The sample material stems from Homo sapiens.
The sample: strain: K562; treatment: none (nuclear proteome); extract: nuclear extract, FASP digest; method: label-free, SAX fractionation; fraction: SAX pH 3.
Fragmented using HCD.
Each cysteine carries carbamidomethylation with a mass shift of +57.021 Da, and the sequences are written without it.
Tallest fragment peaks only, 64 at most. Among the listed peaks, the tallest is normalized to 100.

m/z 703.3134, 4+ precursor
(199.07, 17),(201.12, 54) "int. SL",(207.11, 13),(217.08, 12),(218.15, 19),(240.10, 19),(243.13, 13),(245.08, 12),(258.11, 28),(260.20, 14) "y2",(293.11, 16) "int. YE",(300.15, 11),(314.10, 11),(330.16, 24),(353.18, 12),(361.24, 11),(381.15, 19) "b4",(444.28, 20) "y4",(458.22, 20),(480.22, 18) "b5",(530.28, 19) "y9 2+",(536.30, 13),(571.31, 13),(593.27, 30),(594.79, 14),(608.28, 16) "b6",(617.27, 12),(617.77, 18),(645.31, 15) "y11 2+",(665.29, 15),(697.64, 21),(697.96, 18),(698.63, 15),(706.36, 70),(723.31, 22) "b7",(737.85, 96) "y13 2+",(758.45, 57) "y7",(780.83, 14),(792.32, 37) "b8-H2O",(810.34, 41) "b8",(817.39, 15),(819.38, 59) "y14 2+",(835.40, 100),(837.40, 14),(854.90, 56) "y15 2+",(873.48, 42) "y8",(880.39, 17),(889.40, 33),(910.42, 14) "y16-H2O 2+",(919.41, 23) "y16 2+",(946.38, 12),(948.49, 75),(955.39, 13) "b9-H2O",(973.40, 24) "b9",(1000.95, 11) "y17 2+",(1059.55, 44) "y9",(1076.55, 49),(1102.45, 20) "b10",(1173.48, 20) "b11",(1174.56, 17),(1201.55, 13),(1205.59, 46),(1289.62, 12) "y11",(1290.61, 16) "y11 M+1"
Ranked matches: {"GHGEVQDSYEAYGQDDWN(+0.98)GTRPSLK": 0.99}
PTMs: deamidation on N18
Monoisotopic mass: 2809.2216 Da
Explained intensity: 48%
Source protein: KH domain-containing, RNA-binding, signal transduction-associated protein 1 (KHDRBS1, Q07666)
Organism: Homo sapiens
Measured neutral mass: 2809.224 Da